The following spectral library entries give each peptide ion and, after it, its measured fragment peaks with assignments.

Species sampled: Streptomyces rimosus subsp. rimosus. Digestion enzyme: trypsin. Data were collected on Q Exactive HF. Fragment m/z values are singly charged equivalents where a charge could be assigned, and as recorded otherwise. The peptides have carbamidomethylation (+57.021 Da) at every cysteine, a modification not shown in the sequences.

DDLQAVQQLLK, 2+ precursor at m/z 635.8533
101.072 213 immonium Q
102.056 82
110.072 170
120.081 207
129.103 142 y1-H2O+
130.087 99 y1-NH3+
131.118 119
136.076 154
143.118 60
147.113 236 y1+
169.097 147
169.134 77
171.113 74
175.120 192
183.150 127
185.165 60
186.124 85
187.145 93
197.093 97
197.129 72
201.124 103
203.067 60 a2+
211.144 118
214.119 999
215.139 115
225.123 64
228.135 73
229.118 70
231.062 233 b2+
240.135 112
242.150 210
254.151 70
257.124 71
260.198 103 y2+
298.139 62
299.173 90 internal-QAV
324.226 67
344.146 168 b3+
356.193 58 internal-VQQ
373.281 78 y3+
427.228 108 internal-QAVQ
435.272 66
457.277 112
464.217 62
473.260 113
501.340 103 y4+
515.271 92
540.316 93
543.243 90 b5+
553.342 63
612.376 100 y5-NH3+
622.288 111
629.399 178 y5+
728.468 270 y6+
735.373 126
799.510 542 y7+
848.458 76
861.441 83
909.552 131
910.540 198 y8-NH3+
927.565 119 y8+
928.554 67
945.510 586
1029.533 71
Confidence in the match: 0.99

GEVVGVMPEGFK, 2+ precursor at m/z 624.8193
101.072 130
102.056 128 immonium E
104.054 78 immonium M
110.072 643
112.087 74
120.081 508 immonium F
129.103 320 y1-H2O+
130.066 88
130.086 74 y1-NH3+
136.076 316
141.067 87
143.119 167
147.113 206 y1+
157.097 80
157.134 106
158.092 95
159.076 270 a2+
159.091 133
169.098 84
169.134 147
171.114 156
171.150 197
175.120 489
183.150 92
185.091 73
185.129 95
185.166 90
187.072 774 b2+
187.108 136
191.084 114
197.130 126
201.124 90
211.145 95
248.163 115
256.164 75 internal-VVG
258.145 127 a3+
263.140 173
284.124 92 internal-PEG
286.140 625 b3+
305.162 90
322.188 999
327.130 84
345.226 97
351.204 171 y3+
431.189 73
474.271 83
476.223 136
545.306 292
574.806 86
575.296 107
577.300 856 y5+
608.253 69
676.342 141
708.341 293 y6+
719.338 73
776.367 143
792.374 156
807.409 91 y7+
864.431 794 y8+
963.502 408 y9+
1051.534 83
1118.516 81
1581.736 326
1600.743 96
Confidence in the match: 0.99

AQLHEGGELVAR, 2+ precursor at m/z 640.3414
89.072 89
110.072 927 immonium H
120.081 75
129.103 89
136.076 90
138.067 34
147.113 34
155.093 36
158.093 39 y1-NH3+
166.061 37
175.119 349 y1+
183.077 81 b2-NH3+
199.072 125
200.104 438 b2+
209.104 80
223.156 75 internal-LH-CO
234.124 31
246.156 41 y2+
249.099 58 internal-HE-H2O
249.160 56
251.150 126 internal-LH
266.126 61
267.108 100 internal-HE
308.172 38
312.181 115
380.193 48 internal-LHE
422.254 76 a4+
425.263 49
450.246 69 b4+
455.206 37
458.310 55 y4+
483.198 53
540.796 78 y10++
541.286 62
554.307 118
579.291 71 b5+
582.783 41
583.285 42
595.823 34 y11-H2O++
610.302 39
612.421 45
631.306 48
644.374 43 y6+
669.333 170
701.396 581 y7+
726.276 43
779.379 37
780.368 51
793.388 39
797.390 318
812.423 54 y8-H2O+
830.439 678 y8+
850.416 31
851.420 33
934.451 487
967.499 999 y9+
1002.476 61
1080.580 196 y10+
1103.499 40
1120.521 37
1138.543 216
1191.615 75 y11-NH3+
1236.539 52
1262.561 83
Confidence in the match: 0.99

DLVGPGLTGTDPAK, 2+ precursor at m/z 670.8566
101.072 260
102.056 103
110.072 253
120.081 472
127.087 111 internal-GP-CO
129.103 305 y1-H2O+
130.087 131 y1-NH3+
136.076 287
141.103 94 internal-PA-CO
147.113 293 y1+
155.082 160 internal-GP
157.098 89 internal-VG
159.092 123
169.098 111 internal-PA
169.135 89
173.129 144
175.120 214
176.107 167
183.114 88
201.124 928 a2+
212.104 135 internal-GPG
215.140 81 internal-LT
218.151 77 y2+
221.129 243
228.135 114
229.119 999 b2+
231.114 276
233.130 86
244.167 82
249.124 210
263.106 169
285.157 144
297.192 180 y3-H2O+
298.176 81 y3-NH3+
315.203 569 y3+
325.189 81 internal-GPGL
328.186 144 b3+
330.183 97
423.226 129
430.234 88 y4+
531.277 84 y5+
552.270 94
588.301 314 y6+
609.305 97
642.310 259
689.349 583 y7+
694.341 135
699.330 169
802.436 83 y8+
859.451 331 y9+
866.392 415
956.509 352 y10+
977.424 224
994.444 133
996.580 93
1013.531 946 y11+
1093.520 122
1112.596 117 y12+
1147.600 304
1340.671 286
1625.865 344
1725.925 137
1911.008 491
1913.012 140
Confidence in the match: 0.99